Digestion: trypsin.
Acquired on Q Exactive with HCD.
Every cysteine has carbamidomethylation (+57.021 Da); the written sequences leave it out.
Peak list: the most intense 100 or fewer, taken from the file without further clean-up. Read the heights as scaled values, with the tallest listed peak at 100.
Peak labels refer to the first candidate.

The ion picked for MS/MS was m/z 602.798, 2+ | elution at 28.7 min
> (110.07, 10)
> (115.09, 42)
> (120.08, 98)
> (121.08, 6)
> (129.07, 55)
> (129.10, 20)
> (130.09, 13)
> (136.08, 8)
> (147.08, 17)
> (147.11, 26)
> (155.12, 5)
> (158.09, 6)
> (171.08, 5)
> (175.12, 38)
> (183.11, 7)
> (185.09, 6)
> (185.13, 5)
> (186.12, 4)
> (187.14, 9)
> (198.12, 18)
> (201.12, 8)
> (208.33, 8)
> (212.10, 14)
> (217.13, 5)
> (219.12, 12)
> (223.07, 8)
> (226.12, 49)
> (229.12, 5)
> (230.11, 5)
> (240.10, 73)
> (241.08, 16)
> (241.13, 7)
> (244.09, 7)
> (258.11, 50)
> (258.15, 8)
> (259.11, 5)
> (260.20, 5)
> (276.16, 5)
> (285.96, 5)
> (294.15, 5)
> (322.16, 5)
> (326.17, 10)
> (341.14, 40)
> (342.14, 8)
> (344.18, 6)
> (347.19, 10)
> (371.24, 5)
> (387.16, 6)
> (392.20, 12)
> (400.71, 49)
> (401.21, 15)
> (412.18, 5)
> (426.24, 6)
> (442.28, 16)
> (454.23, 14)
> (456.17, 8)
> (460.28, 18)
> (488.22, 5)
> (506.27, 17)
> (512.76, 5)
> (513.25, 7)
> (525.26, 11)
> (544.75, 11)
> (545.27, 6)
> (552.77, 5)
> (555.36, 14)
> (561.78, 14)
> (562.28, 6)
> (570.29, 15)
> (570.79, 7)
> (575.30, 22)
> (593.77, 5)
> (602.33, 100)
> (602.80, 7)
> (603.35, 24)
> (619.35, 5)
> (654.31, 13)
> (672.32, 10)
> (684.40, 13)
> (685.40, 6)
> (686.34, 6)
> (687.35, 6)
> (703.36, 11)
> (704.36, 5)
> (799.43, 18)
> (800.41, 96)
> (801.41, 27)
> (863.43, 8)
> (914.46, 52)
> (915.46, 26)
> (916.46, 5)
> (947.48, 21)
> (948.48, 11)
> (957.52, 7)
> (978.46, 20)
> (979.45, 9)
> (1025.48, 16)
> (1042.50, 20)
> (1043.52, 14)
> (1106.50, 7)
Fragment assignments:
147.11,y1 +K
276.16,y2 +E
347.19,y3 +A
460.28,y4 +L
575.30,y5 +D
703.36,y6 +Q
800.41,y7 +P
400.71,y7++
947.48,y8 +F
258.11,b2 +EQ
129.10,y1-H2O
130.09,y1-NH3
258.15,y2-H2O
686.34,y6-NH3
392.20,y7-NH3++
240.10,b2-H2O
241.08,b2-NH3
387.16,b3-H2O
230.11,a2
602.80,parent++
341.14,int. PQD
454.23,int. PQDL
525.26,int. PQDLA
654.31,int. PQDLAE
120.08,imm F
121.08,imm F isotope
259.11,b2 isotope
342.14,int. PQD isotope
401.21,y7++ isotope
704.36,y6 isotope
801.41,y7 isotope
948.48,y8 isotope
Best hit: EQFPQDLAEK (0.99)
Calculated mass: 1203.5772 Da; Share of listed intensity explained: 44%; Backbone bonds with an ion: 8 of 9; Neutral mass: 1203.581 Da; Order taken from the database: E1-Q2